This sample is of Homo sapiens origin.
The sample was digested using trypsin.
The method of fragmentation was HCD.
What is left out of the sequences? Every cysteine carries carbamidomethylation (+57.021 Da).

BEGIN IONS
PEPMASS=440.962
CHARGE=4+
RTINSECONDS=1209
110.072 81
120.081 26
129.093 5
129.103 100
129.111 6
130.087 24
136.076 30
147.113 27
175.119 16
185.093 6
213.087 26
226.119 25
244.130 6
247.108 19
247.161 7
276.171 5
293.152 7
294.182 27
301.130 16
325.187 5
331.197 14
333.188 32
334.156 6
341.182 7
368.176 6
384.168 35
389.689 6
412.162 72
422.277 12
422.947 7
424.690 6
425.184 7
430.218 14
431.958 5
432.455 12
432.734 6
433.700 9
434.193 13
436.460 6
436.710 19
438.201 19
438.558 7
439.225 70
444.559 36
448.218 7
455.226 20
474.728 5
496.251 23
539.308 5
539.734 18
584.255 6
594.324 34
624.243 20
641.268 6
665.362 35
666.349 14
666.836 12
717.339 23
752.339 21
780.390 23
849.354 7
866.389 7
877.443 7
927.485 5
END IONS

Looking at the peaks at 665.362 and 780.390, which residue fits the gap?
The match is asparagine (N) with deamidation: gap 115.028, residue mass 115.027.

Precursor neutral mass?
By the relation M = (m/z − 1.00728) × 4, M is 1759.819 Da.

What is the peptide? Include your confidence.
EYHPDKNPN(+0.98)AGDKFK, probability 0.99

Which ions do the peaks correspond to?
m/z 129.103: y1-H2O
m/z 110.072: H immonium
m/z 412.162: b3-H2O
m/z 439.225: y8(2+)
m/z 444.559: y12(3+)
m/z 665.362: y6
m/z 594.324: y5
m/z 333.188: y6(2+)
m/z 136.076: Y immonium
m/z 147.113: y1
m/z 294.182: y2
m/z 120.081: F immonium
m/z 213.087: internal PD
m/z 130.087: y1-NH3
m/z 496.251: y9(2+)
m/z 780.390: y7
m/z 752.339: b6-H2O
m/z 624.243: b5-H2O
m/z 455.226: internal PDKN
m/z 436.710: precursor-NH3(4+)
m/z 539.734: b9-H2O(2+)
m/z 301.130: internal YH
m/z 430.218: y8-H2O(2+)
m/z 422.277: y3
m/z 877.443: y8
m/z 293.152: y8(3+)
m/z 341.182: internal PDK
m/z 448.218: internal GDKF
m/z 185.093: internal PD-CO
m/z 244.130: internal DK
m/z 436.460: precursor-H2O(4+)
m/z 584.255: b10(2+)
m/z 276.171: y2-H2O

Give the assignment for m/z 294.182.
The ion y2 accounts for m/z 294.182: the last 2 residues (FK), charge 1+.